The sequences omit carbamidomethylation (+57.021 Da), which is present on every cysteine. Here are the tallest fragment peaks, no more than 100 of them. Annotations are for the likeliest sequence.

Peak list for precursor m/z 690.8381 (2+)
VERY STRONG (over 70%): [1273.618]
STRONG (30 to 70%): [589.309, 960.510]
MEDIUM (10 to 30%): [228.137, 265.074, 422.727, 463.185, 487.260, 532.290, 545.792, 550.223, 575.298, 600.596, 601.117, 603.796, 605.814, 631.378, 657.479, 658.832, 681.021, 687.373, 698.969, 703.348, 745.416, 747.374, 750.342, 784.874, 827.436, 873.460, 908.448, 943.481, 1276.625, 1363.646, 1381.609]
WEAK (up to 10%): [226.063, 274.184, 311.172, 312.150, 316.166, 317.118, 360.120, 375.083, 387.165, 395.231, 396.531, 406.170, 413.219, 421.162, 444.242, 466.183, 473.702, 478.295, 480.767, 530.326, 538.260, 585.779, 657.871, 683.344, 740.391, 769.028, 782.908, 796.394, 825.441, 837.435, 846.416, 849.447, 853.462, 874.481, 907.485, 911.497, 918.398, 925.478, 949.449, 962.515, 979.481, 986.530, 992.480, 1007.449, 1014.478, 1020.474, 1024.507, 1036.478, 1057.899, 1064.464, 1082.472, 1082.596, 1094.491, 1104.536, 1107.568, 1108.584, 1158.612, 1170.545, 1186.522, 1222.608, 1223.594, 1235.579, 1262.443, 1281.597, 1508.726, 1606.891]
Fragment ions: 530.326: y5, 631.378: y6, 745.416: y7, 960.510: y9, 480.767: y9 2+, 1107.568: y10, 1222.608: y11, 1064.464: b10, 943.481: y9-NH3, 1276.625: y12-NH3
First choice: SADFSQNTNVGIK [90%]
Mods: none | Elemental formula: C58H93N17O22 | Precursor error: -4.7 ppm | Bond coverage: 7 of 12 | Source protein: Fanconi anemia group I protein homolog (Fanci, Q8K368) | Residues: 725-737 | Measured neutral mass: 1379.662 Da | Residues the ladder does not order: S1-A2, S5-Q6, N9-V10, G11-K13

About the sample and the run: Biological source: Mus musculus. The sample: treatment: proximity-dependent biotinylation of Lima1 interactors; extract: anti-biotin antibody enrichment of biotinylated peptides. enzyme=trypsin. The peptides were measured on timsTOF Pro. The peak lists were processed by MaxQuant, which moves fragments of known charge to their 1+ m/z.